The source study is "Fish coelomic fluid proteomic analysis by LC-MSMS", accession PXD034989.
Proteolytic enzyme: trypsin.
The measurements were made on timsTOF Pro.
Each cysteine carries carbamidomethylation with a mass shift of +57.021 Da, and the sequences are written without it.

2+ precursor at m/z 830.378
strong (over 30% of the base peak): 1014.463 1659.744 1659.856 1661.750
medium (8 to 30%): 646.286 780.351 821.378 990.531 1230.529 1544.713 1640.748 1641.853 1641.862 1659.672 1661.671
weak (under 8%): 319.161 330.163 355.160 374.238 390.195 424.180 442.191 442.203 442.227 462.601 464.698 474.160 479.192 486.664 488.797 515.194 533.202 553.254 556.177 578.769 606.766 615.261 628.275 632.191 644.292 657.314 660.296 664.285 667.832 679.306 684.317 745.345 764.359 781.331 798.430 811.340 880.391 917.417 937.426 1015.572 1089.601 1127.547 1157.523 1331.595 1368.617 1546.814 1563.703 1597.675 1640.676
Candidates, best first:
1. DGSLCIPHTSLCDGK (prob. 0.99)
Mods: only the fixed ones
Intensity explained: 45%
Observed mass: 1658.741 Da
Residues whose order the peaks leave open: G2-L4, S10-L11, D13-K15
Matched peaks: 319.161 is y3, 355.160 is b4-18, 479.192 is y4, 515.194 is b5-18, 533.202 is b5, 628.275 is b6-18, 644.292 is y11^2, 646.286 is b6, 679.306 is y6, 764.359 is y14-17^2, 780.351 is y7, 821.378 is p-18^2, 880.391 is b8, 917.417 is y8, 1014.463 is y9, 1127.547 is y10, 1544.713 is y14, 1659.744 is p